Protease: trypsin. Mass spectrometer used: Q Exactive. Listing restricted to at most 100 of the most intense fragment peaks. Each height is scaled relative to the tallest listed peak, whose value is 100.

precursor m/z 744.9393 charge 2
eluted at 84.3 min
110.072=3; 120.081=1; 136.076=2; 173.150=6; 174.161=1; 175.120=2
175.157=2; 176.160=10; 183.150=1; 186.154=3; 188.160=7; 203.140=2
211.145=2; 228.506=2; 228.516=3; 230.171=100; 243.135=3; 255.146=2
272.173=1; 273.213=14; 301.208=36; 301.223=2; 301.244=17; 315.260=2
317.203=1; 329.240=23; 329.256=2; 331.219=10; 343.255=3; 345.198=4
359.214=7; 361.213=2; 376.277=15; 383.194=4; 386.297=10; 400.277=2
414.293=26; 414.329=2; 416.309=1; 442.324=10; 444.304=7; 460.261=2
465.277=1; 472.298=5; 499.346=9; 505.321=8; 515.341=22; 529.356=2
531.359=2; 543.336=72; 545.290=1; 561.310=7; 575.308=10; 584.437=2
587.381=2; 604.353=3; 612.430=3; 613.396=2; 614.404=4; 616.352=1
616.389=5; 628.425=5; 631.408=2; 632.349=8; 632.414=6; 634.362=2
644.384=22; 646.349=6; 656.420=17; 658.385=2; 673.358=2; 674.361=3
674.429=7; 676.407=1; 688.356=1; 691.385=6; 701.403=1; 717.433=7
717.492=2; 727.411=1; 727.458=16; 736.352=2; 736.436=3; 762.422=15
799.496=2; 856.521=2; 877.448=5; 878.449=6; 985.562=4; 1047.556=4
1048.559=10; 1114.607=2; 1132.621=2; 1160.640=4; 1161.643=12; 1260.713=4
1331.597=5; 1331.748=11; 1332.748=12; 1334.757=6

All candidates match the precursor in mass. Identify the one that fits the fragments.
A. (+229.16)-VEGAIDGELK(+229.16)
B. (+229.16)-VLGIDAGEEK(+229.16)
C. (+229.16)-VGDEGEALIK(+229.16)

(+229.16)-VLGIDAGEEK(+229.16), option B. b and y ion matches: 3 for A, 13 for B and 3 for C.

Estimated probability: 99%
What each peak is: 230.171 -> intact tag, 301.244 -> a1, 329.240 -> b1, 376.277 -> y1, 414.329 -> a2, 442.324 -> b2, 499.346 -> b3, 505.321 -> y2, 584.437 -> a4, 612.430 -> b4, 616.352 -> y3-H2O, 634.362 -> y3, 674.361 -> y4-NH3, 691.385 -> y4, 727.458 -> b5, 762.422 -> y5, 877.448 -> y6, 1047.556 -> y8, 1160.640 -> y9